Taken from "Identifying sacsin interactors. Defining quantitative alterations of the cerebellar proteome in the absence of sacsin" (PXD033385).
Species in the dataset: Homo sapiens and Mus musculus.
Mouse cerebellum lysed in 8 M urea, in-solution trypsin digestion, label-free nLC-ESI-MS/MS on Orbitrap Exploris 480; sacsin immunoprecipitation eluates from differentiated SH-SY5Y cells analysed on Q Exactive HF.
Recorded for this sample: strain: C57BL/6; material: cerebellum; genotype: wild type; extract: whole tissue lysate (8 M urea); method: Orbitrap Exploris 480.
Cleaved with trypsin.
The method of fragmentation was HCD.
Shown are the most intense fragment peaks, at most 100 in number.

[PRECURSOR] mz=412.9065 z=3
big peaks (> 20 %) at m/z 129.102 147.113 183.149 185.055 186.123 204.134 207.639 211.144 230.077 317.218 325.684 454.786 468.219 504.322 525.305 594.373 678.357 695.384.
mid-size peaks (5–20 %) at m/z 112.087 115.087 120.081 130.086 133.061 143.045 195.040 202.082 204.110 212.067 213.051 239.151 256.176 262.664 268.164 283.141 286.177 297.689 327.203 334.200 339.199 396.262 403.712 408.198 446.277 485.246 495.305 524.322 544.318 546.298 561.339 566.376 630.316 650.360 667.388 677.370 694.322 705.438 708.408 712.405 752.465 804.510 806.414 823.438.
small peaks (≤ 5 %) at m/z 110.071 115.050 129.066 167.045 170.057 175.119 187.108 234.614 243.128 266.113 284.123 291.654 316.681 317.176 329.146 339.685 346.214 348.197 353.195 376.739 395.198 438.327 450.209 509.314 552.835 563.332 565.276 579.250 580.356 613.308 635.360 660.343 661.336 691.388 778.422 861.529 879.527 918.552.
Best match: DNVRPLQPLGK
P(correct): 99%
Elemental formula: C54H93N17O16 | Monoisotopic mass: 1235.6986 Da | Precursor mass error: -0.8 ppm | Matched intensity: 68% | Bonds covered: 10 of 10 | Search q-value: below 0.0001 | Source protein: Carbonic anhydrase 4 (Ca4, Q64444) | Position in protein: 261-271 | Species: Mus musculus | Order not fixed by the main ion series: none
Peaks accounted for: {"y1": 147.113, "y2": 204.134, "y3": 317.218, "y4 2+": 207.639, "y7": 752.465, "y7 2+": 376.739, "y8 2+": 454.786, "y9 2+": 504.322, "y10 2+": 561.339, "b2": 230.077, "b3": 329.146, "b4": 485.246, "b4 2+": 243.128, "b5 2+": 291.654, "b6": 695.384, "b6 2+": 348.197, "b7": 823.438, "y1-H2O": 129.102, "y1-NH3": 130.086, "y2-H2O": 186.123, "y2-NH3": 187.108, "y4-H2O": 396.262, "y5-NH3": 525.305, "y8-NH3 2+": 446.277, "y10-NH3 2+": 552.835, "b2-H2O": 212.067, "b2-NH3": 213.051, "b4-NH3": 468.219, "b4-NH3 2+": 234.614, "b5-NH3": 565.276, "b5-NH3 2+": 283.141, "b6-H2O": 677.370, "b6-NH3": 678.357, "b6-NH3 2+": 339.685, "b7-NH3": 806.414, "b7-NH3 2+": 403.712, "a2": 202.082, "a6": 667.388, "internal PL-CO": 183.149, "internal PL": 211.144, "internal VR": 256.176, "internal PLG": 268.164, "internal RPLQ": 495.305, "R-NH3 immonium": 112.087}